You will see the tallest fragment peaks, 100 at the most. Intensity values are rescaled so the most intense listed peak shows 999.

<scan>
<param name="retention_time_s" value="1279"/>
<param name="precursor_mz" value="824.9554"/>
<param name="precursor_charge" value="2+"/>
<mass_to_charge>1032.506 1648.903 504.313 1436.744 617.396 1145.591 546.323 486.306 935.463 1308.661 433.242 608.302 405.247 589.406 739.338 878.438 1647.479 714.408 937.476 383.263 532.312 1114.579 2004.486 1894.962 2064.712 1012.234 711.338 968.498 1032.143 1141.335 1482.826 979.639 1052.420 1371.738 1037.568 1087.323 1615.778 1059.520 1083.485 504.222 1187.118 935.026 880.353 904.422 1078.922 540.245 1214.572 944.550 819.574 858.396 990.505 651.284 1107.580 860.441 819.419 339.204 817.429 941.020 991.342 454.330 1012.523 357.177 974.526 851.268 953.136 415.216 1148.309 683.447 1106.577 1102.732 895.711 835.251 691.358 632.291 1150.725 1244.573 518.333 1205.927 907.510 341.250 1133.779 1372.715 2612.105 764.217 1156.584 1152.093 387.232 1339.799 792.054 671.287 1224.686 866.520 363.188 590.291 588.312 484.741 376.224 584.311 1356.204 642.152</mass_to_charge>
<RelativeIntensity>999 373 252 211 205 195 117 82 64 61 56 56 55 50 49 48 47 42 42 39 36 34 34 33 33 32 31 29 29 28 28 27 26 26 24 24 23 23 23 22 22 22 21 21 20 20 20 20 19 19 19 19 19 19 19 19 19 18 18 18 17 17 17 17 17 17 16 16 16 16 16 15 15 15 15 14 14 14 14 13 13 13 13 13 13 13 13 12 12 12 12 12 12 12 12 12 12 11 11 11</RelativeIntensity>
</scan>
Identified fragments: 540.245 -> y4; 878.438 -> y7; 935.463 -> y8; 1032.506 -> y9; 1145.591 -> y10; 1308.661 -> y11; 1436.744 -> y12; 341.250 -> b3; 504.313 -> b4; 617.396 -> b5; 1224.686 -> b11; 486.306 -> b4-18; 546.323 -> b10-18(2+); 1648.903 -> parent; 405.247 -> internal IKY; 608.302 -> internal PGPLQD
Peptide: VIKYLPGPLQDMFK (tentative, 50%); VLKYLPGPLQDMFK (tentative, 50%)
Leucine and isoleucine cannot be told apart here.

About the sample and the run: The material is from Mus musculus. The peptides were measured without protease digestion. What were the spectra measured on? timsTOF Pro.